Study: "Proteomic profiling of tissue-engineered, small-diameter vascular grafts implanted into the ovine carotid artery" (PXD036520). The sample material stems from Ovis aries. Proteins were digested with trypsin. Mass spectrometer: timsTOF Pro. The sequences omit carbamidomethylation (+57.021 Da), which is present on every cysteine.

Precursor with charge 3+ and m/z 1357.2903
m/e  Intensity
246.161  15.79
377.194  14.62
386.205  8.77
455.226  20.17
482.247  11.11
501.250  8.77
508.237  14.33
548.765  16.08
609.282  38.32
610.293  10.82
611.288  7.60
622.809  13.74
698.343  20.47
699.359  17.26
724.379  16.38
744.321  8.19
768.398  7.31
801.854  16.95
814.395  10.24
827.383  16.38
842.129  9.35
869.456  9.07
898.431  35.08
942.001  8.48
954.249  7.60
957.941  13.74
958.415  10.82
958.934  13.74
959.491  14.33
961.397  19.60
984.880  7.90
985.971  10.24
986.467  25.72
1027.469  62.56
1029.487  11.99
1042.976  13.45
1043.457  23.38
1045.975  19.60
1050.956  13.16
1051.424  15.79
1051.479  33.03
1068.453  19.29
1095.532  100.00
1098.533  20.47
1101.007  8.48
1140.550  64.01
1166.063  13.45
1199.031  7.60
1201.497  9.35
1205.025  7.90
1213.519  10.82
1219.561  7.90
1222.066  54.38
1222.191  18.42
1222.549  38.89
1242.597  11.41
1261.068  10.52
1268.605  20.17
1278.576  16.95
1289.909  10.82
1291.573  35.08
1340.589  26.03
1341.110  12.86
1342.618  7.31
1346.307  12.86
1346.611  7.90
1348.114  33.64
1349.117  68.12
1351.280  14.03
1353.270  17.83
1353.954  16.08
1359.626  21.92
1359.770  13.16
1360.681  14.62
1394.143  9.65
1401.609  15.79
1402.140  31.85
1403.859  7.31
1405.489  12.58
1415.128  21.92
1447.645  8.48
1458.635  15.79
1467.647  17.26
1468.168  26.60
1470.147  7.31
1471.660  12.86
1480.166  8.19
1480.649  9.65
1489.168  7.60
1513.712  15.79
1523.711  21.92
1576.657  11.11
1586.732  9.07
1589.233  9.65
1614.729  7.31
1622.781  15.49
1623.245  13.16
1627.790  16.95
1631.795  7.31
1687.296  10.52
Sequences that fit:
1. SLGQNPTEAELQDMINEVDADGNGTIDFPEFLTMMAR (90%)
Modifications: none
Elemental formula: C172H269N45O63S3
Precursor mass error: +2.4 ppm
Bond coverage: 16 of 36
Peak identities:
377.194	y3
386.205	b4
508.237	y4
609.282	y5
698.343	b7
827.383	b8
898.431	b9
957.941	y17++
1027.469	b10
1050.956	y19++
1095.532	y9
1140.550	b11
1213.519	y22-NH3++
1222.066	y22++
1242.597	y10
1268.605	b12
1278.576	y23++
1340.589	y11-NH3
1351.280	prec-H2O+++
1401.609	y25++
1513.712	y27-NH3++
1586.732	y28++
1627.790	b15